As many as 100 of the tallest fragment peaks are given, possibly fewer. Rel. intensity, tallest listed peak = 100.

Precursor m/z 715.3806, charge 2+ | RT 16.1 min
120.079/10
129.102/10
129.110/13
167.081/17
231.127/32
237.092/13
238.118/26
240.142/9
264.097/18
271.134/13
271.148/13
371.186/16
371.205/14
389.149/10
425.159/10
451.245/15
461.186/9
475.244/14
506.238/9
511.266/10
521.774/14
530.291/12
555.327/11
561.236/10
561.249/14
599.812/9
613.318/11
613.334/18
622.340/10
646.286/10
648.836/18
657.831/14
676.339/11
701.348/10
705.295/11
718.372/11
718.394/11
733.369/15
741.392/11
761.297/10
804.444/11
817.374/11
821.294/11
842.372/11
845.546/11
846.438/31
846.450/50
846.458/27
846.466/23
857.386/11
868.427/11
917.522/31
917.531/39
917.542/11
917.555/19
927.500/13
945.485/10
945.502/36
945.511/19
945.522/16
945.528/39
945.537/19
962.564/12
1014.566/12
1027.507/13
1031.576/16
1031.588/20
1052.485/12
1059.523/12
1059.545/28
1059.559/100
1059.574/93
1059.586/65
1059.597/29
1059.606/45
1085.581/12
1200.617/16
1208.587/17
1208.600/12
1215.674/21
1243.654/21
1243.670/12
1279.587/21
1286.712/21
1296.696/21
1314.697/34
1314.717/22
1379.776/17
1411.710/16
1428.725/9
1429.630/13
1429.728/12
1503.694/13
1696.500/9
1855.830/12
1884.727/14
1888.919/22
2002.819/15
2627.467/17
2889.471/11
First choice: LGLRDYQVNPSAP
Estimated confidence: confident
Other possibilities: none found
Mods: none | Formula: C63H100N18O20 | Precursor error: +7.4 ppm | Matched intensity: 24% | Bonds covered: 7 of 12 | Protein match: Bifunctional heparan sulfate N-deacetylase/N-sulfotransferase 2 (NDST2, P52849) | Precursor neutral mass: 1428.747 Da
Marked peaks:
ion	m/z
b9	1059.56
b7	846.45
b12	1314.70
a8	917.52
b11	1243.65
b12-H2O	1296.70
b8	945.51
b12-H2O²⁺	648.84
y4	371.19
a9	1031.58
b12²⁺	657.83
b9-NH3²⁺	521.77
b8-H2O	927.50
b9²⁺	530.29
y8-H2O	857.39
b6	718.39
b5	555.33
b11-H2O²⁺	613.32
b11²⁺	622.34
b6-NH3	701.35

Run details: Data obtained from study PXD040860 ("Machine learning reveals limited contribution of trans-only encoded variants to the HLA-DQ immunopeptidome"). Organism: Homo sapiens. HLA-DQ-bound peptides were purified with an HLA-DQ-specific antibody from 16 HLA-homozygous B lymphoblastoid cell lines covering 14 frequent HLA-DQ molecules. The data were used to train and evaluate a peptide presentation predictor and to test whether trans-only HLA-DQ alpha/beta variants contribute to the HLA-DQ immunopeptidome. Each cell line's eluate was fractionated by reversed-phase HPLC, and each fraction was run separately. A protease was not used on the sample before the peptides were measured. Data were collected on TripleTOF 5600.